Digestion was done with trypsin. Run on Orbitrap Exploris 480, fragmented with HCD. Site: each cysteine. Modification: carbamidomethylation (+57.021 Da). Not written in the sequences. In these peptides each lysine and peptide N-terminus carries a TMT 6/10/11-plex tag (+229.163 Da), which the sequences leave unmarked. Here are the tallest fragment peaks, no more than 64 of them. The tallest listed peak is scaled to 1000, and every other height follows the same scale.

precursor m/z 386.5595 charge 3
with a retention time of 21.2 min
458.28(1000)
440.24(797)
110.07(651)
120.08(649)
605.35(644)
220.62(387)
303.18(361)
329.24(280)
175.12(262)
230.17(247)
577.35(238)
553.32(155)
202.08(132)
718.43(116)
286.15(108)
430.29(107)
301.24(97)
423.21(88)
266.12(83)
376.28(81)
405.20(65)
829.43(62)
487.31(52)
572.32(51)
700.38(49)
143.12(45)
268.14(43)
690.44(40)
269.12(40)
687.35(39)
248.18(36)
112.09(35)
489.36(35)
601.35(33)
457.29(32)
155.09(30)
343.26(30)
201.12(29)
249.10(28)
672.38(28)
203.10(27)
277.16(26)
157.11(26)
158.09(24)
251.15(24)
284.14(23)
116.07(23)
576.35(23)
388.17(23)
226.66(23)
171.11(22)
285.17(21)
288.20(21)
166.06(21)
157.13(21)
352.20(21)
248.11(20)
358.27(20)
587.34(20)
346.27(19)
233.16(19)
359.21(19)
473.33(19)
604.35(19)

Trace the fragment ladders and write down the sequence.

The 3+ precursor at m/z 386.5595 corresponds to a neutral mass of 1156.657 Da.

Take water plus a proton (19.018) as the start and read the y series from the C-terminus:
y1 175.12: +156.10 = R
y2 303.18: +128.06 = Q
y3 440.24: +137.06 = H
y4 553.32: +113.08 = L/I
y5 700.38: +147.06 = F
y6 829.43: +129.05 = E
Subtracting the last y ion from MH+: 328.23 = V with the terminal +229.16

Start at 1.007 (a proton) and follow the b series from the N-terminus:
b1 329.24: +328.23 = V with the terminal +229.16
b2 458.28: +129.04 = E
b3 605.35: +147.07 = F
b4 718.43: +113.08 = L/I
The last b ion falls 421.22 short of MH+ minus water, which corresponds to a gap that this step does not resolve

VEFIHQR, calculated mass 1156.656 Da, is the peptide that was matched. The mass differences alone cannot distinguish L from I.

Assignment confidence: confident, 99%
Peaks accounted for: 175.12 = y1+ +R, 303.18 = y2+ +Q, 440.24 = y3+ +H, 220.62 = y3++, 553.32 = y4+ +I, 277.16 = y4++, 700.38 = y5+ +F, 829.43 = y6+ +E, 329.24 = b1+ +V, 458.28 = b2+ +E, 605.35 = b3+ +F, 718.43 = b4+ +I, 157.11 = y1-H2O+, 158.09 = y1-NH3+, 285.17 = y2-H2O+, 286.15 = y2-NH3+, 423.21 = y3-NH3+, 587.34 = b3-H2O+, 301.24 = a1+, 430.29 = a2+, 577.35 = a3+, 690.44 = a4+, 251.15 = internal-IH, 266.12 = internal-HQ, 110.07 = Imm-H, 112.09 = Imm-R-NH3, 120.08 = Imm-F, 230.17 = whole tag